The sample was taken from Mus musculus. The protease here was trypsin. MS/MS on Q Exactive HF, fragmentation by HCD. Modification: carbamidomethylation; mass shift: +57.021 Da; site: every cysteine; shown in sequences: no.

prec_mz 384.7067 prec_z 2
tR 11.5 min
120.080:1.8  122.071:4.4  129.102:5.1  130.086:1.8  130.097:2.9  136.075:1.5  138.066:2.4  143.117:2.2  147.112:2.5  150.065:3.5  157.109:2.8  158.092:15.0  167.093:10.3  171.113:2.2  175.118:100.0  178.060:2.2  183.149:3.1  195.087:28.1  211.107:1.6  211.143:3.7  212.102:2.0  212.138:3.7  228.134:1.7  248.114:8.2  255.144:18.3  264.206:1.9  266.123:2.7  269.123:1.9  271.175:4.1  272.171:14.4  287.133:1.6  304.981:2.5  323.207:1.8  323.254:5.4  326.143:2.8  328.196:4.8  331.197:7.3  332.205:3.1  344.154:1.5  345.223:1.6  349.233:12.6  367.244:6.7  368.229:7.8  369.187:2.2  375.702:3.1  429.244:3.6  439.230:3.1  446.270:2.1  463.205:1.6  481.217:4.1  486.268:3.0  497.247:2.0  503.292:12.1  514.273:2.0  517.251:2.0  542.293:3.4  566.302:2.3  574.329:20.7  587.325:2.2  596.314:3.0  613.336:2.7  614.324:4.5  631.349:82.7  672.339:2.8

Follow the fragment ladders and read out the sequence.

A precursor at m/z 384.7067 with charge 2+ means a neutral mass of 767.399 Da.

y series | from C-terminus | start H2O + H+ (19.018):
y1 175.118: +156.100 = R
y3 345.223: +170.105 = a gap that fits A + V, or G + L/I (order open)
y4 446.270: +101.047 = T
y5 503.292: +57.022 = G
y6 574.329: +71.037 = A
y7 631.349: +57.020 = G
Interval from the last y ion to the full peptide (MH+): 137.06 = H

In the b series, reading runs from the N-terminus and begins at a proton (1.007):
b2 195.087: +194.080 = a gap that fits G + H (order open)
b3 266.123: +71.036 = A
b ion 481.217: +215.094 = a gap that fits N + T, or Q + S (order open)
Spacing between the final b ion and MH+ minus water: 269.18 = a gap that fits L/I + R (order open)

Given the precursor mass, the b ion at 481.217 and the y ion at 345.223 break bonds that are 57.03 apart: G
Given the precursor mass, the b ion at 481.217 and the y ion at 175.118 break bonds that are 113.08 apart: L/I

The matched peptide is HGAGTGLR, calculated mass 767.404 Da. The steps do not tell L from I, so the letters chosen there are not shown by the ladders.

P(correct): 99%
Identified fragments: 143.117 internal GL-CO, 157.109 y1-H2O, 158.092 y1-NH3, 167.093 a2, 171.113 internal GL, 175.118 y1, 195.087 b2, 248.114 b3-H2O, 266.123 b3, 271.175 y2-NH3, 287.133 internal GAGT, 328.196 y3-NH3, 345.223 y3, 375.702 precursor-H2O++, 429.244 y4-NH3, 446.270 y4, 463.205 b6-H2O, 481.217 b6, 486.268 y5-NH3, 503.292 y5, 574.329 y6, 613.336 y7-H2O, 614.324 y7-NH3, 631.349 y7